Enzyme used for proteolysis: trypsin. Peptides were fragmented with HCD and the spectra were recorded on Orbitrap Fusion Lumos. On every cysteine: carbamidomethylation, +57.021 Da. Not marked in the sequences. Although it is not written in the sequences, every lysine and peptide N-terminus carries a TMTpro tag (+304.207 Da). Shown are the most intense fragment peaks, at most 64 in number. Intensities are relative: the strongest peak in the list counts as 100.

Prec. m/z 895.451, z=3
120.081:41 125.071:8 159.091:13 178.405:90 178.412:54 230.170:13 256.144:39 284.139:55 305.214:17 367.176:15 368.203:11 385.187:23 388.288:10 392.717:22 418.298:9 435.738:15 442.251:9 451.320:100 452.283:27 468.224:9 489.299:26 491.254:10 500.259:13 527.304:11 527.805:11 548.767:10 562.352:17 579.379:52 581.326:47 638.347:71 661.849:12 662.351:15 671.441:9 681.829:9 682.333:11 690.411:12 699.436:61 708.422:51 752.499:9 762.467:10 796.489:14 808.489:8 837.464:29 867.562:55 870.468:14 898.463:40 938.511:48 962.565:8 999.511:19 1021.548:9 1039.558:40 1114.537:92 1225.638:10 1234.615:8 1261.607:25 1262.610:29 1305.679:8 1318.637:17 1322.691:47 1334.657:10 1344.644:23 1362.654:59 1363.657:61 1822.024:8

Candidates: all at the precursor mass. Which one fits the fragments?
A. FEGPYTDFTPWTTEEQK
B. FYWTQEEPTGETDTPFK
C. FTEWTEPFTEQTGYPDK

A: FEGPYTDFTPWTTEEQK.

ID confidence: almost certain
Fragment annotation: 451.320 -> y1; 579.379 -> y2; 708.422 -> y3; 837.464 -> y4; 938.511 -> y5; 1039.558 -> y6; 1225.638 -> y7; 1322.691 -> y8; 661.849 -> y8++; 452.283 -> b1; 581.326 -> b2; 638.347 -> b3; 898.463 -> b5; 999.511 -> b6; 1114.537 -> b7; 1261.607 -> b8; 1362.654 -> b9; 562.352 -> y2-NH3; 690.411 -> y3-H2O; 1021.548 -> y6-H2O; 1344.644 -> b9-H2O; 870.468 -> a5; 1334.657 -> a9; 256.144 -> internal PW-CO; 284.139 -> internal PW; 367.176 -> internal TPW-H2O; 385.187 -> internal TPW; 120.081 -> F immonium; 159.091 -> W immonium; 305.214 -> whole tag; 662.351 -> y8++ 13C; 1262.610 -> b8 13C; 1363.657 -> b9 13C